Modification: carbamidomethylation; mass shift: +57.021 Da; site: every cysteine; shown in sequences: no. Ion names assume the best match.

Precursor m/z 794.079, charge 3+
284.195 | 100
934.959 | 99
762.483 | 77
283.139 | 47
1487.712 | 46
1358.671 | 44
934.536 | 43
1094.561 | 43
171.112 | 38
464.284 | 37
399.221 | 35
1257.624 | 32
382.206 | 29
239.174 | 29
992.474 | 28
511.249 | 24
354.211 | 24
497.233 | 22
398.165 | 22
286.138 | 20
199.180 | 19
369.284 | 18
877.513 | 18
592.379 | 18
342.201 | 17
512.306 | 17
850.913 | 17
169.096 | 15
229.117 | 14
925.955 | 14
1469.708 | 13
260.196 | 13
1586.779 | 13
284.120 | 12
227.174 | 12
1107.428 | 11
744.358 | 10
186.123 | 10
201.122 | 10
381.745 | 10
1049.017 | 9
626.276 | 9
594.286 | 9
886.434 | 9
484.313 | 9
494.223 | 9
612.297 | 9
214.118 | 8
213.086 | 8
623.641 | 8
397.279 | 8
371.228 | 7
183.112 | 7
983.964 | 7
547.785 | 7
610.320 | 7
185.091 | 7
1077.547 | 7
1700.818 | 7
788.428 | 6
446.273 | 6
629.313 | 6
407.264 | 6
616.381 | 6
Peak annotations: y2 (260.196), y3 (407.264), y4 (464.284), y5 (592.379), y7 (762.483), y7²⁺ (381.745), y8 (877.513), y9 (934.536), y10 (1094.561), y10²⁺ (547.785), y11 (1257.624), y11²⁺ (629.313), y12 (1358.671), y13 (1487.712), y13²⁺ (744.358), y14 (1586.779), y15 (1700.818), y15²⁺ (850.913), y16²⁺ (886.434), y17²⁺ (934.959), y18²⁺ (992.474), y19²⁺ (1049.017), b2 (171.112), b3 (284.195), b4 (397.279), b5 (512.306), y4-H2O (446.273), y13-H2O (1469.708), y17-H2O²⁺ (925.955), y18-NH3²⁺ (983.964), a4 (369.284), a5 (484.313), internal PA (169.096), internal DP-CO (185.091), internal KG (186.123), internal LL-CO (199.180), internal LD-CO (201.122), internal DP (213.086), internal NV (214.118), internal LL (227.174), internal LD (229.117), internal PAN (283.139), internal DGL (286.138), internal LLD (342.201), internal PANV (382.206), internal DPAN (398.165), internal GLLD (399.221), internal PANVE (511.249), internal PANVET (612.297)
Leading candidate: LGLLDPANVETYCGDGLKGFLK, probability 0.99
Theoretical neutral mass: 2379.2144 Da
Intensity explained: 87%
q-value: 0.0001
From protein: Carbon monoxide dehydrogenase/acetyl-CoA synthase subunit beta (P27989)
Residues: 508-529
Organism: Moorella thermoacetica
Observed mass: 2379.215 Da

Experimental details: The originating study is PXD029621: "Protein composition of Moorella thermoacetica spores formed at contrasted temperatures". The sample derives from Moorella thermoacetica ATCC 39073. Proteins were proteolysed with trypsin. Spectra were recorded on Exactive Plus using HCD fragmentation.